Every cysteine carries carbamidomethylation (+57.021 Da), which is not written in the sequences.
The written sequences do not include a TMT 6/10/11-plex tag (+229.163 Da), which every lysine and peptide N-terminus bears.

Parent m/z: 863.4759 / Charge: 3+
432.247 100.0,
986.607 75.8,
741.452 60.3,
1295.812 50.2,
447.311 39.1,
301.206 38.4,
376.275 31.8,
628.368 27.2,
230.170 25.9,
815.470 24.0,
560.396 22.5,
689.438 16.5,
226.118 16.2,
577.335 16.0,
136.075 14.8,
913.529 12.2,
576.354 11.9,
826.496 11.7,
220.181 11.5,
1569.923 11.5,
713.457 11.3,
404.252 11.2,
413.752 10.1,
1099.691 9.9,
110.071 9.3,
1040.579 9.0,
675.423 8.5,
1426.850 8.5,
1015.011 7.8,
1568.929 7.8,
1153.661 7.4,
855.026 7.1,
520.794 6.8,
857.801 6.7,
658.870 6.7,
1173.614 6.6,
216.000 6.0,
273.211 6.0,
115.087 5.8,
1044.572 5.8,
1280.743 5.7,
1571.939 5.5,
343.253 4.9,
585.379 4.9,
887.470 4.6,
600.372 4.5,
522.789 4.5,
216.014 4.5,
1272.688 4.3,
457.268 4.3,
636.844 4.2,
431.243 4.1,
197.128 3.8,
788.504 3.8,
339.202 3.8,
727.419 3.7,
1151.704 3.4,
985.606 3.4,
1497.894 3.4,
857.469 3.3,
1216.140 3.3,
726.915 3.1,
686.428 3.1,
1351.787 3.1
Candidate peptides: {"LLETEPQLYVEMSHELAK": "confident"}
Modified residues: only the fixed ones
Calculated monoisotopic mass: 2587.3973 Da
Mass error: +3.3 ppm
Intensity explained: 35%
Cleavages seen: 15 of 17
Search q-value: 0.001
Protein: Formate dehydrogenase-N subunit alpha (fdnG, A0ABX6NIA5)
Protein positions: 902-919
Organism: Oceanidesulfovibrio marinus
Precursor neutral mass: 2587.406 Da
Peptide ends: one end was not made by the enzyme
What each peak is: 110.071 [immonium H] | 136.075 [immonium Y] | 230.170 [cleaved tag] | 339.202 [PQL internal] | 343.253 [b1] | 376.275 [y1] | 413.752 [y5++] | 447.311 [y2] | 457.268 [y6++] | 522.789 [y7++] | 560.396 [y3] | 585.379 [b3] | 636.844 [y9++] | 686.428 [b4] | 689.438 [y4] | 815.470 [b5] | 826.496 [y5] | 857.469 [precursor-H2O+++] | 857.801 [precursor-NH3+++] | 887.470 [y13++] | 913.529 [y6] | 1015.011 [b15++] | 1040.579 [b7] | 1044.572 [y7] | 1153.661 [b8] | 1173.614 [y8] | 1272.688 [y9]

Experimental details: Species: Oceanidesulfovibrio marinus. The sample: run type: fraction series; strain: CS1; material: cells. The protein sample was treated with trypsin for digestion. How were the spectra acquired? On Q Exactive Plus, using HCD.